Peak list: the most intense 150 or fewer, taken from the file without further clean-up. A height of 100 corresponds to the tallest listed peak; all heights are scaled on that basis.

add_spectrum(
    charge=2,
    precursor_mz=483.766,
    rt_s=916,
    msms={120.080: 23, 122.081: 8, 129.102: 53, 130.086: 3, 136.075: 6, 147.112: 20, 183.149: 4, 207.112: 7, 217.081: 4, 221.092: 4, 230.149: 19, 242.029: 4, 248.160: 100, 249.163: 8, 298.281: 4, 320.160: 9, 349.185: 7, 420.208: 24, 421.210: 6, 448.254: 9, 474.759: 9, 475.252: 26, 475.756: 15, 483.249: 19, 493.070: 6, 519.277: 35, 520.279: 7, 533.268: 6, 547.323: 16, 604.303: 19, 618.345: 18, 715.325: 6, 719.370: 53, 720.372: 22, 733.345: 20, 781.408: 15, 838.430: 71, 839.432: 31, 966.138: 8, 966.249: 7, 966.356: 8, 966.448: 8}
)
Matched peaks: 147.112 y1+ +K, 248.160 y2+ +T, 420.208 y4+ +GD, 519.277 y5+ +V, 618.345 y6+ +V, 781.408 y7+ +Y, 838.430 y8+ +G, 349.185 b3+ +KGY, 448.254 b4+ +V, 547.323 b5+ +V, 719.370 b7+ +GD, 129.102 y1-H2O+, 130.086 y1-NH3+, 230.149 y2-H2O+, 474.759 prec-H2O++, 475.252 prec-NH3++, 217.081 int. DT, 221.092 int. GY, 320.160 int. GYV, 136.075 imm(Y), 249.163 y2+ M+1, 421.210 y4+ M+1, 475.756 prec-NH3++ M+1, 520.279 y5+ M+1, 720.372 b7+ M+1, 839.432 y8+ M+1
Sequences that fit: {"KGYVVGDTK": "99%"}
Calculated mass: 965.5182 Da; Intensity explained: 79%; Cleavages seen: 7 of 8; From protein: Elongation factor 1-alpha (SS50377_16931, V6LHU9); Protein positions: 311-319; Species: Spironucleus salmonicida

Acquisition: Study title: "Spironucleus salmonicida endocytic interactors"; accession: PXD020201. The sample material stems from Spironucleus salmonicida. Sample details: extract: native anti-HA co-immunoprecipitation eluate. The proteins underwent trypsin digestion. Recorded on Orbitrap Fusion Lumos.